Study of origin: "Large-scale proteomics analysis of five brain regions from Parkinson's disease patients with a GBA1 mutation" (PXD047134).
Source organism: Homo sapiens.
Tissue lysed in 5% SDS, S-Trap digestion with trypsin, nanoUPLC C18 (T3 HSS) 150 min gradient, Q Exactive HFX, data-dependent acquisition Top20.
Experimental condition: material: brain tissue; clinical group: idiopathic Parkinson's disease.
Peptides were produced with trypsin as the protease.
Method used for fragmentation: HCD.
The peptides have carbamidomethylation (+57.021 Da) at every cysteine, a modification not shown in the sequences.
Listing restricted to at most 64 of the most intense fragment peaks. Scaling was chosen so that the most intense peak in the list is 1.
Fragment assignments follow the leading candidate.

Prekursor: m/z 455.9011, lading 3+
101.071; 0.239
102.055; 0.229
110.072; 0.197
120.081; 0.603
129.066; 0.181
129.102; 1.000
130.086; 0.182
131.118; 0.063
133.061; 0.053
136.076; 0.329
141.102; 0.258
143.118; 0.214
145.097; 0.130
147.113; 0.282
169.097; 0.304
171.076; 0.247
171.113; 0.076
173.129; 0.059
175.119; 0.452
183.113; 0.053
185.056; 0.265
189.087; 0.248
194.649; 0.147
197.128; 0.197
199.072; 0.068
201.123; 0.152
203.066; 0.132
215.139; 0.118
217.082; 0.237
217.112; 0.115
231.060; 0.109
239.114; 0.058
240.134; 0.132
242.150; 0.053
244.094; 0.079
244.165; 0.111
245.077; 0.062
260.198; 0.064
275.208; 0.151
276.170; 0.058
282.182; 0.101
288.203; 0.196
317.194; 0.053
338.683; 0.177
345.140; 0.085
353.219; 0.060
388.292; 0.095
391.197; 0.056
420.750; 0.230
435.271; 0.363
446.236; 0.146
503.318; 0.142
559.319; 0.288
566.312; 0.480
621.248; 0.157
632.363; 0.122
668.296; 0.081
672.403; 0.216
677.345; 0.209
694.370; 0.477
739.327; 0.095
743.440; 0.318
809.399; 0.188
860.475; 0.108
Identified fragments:
- y1 +K, 147.113
- y2 +K, 275.208
- y3 +I, 388.292
- y3++, 194.649
- y4 +D, 503.318
- y5 +E, 632.363
- y7 +DI, 860.475
- b2 +N(deam)D, 231.060
- b5 +FKD, 621.248
- y1-H2O, 129.102
- y1-NH3, 130.086
- y9-H2O++, 559.319
- a2, 203.066
- internal DFK, 391.197
- imm E, 102.055
- imm F, 120.081
Best hit: N(deam)DFKDIEDIKK
Probability: 98%
Modifications: deamidation on N1
Elemental formula: C60H96N14O22
Theoretical neutral mass: 1364.6824 Da
Precursor mass error: -0.7 ppm
Bond coverage: 8 of 10